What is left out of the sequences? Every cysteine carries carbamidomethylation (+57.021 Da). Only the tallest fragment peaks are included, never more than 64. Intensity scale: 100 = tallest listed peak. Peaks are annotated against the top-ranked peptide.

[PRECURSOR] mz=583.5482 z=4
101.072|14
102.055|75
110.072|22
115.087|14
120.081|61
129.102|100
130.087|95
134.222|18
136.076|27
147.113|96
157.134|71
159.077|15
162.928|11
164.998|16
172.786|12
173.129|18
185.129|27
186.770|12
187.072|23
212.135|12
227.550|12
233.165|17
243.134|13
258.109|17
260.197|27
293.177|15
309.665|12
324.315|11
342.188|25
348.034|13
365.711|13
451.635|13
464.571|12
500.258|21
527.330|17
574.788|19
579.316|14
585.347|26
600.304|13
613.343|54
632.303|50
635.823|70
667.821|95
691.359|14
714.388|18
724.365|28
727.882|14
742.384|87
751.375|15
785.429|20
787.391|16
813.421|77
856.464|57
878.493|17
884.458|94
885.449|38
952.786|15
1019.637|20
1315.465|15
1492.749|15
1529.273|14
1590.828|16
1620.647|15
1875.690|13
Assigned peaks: 129.102 (y1-H2O), 147.113 (y1), 667.821 (y12++), 130.087 (y1-NH3), 884.458 (b9), 742.384 (b7), 813.421 (b8), 102.055 (E immonium), 157.134 (int(AI-CO)), 635.823 (y12-CH4SO++), 856.464 (a9), 613.343 (b6), 632.303 (y11++), 724.365 (y13++), 185.129 (int(AI)), 260.197 (y2), 585.347 (a6), 342.188 (b3), 187.072 (int(AD)), 500.258 (b5), 785.429 (a8), 574.788 (y10++), 714.388 (a7), 258.109 (int(EQ)), 751.375 (y14-NH3++), 159.077 (int(AS)), 101.072 (Q immonium), 243.134 (int(LE)), 600.304 (y11-CH4SO++)
Best candidate: GQRASLEAAIADAEQRGEM(+15.99)AIK
Probability: 99%
Not ruled out: none
Formula: C95H163N31O35S
Theoretical neutral mass: 2330.1649 Da
Precursor mass error: -0.5 ppm
Cleavages seen: 11 of 21
From protein: Keratin, type II cytoskeletal 8 (Krt8, P11679)
Residues: 332-353
Protein's organism: Mus musculus

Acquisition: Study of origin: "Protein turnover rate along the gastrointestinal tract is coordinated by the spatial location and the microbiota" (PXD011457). Sample species: Mus musculus. Sample conditions: fraction: SAX fraction pH 3. Protease used: trypsin. The fragmentation method was HCD.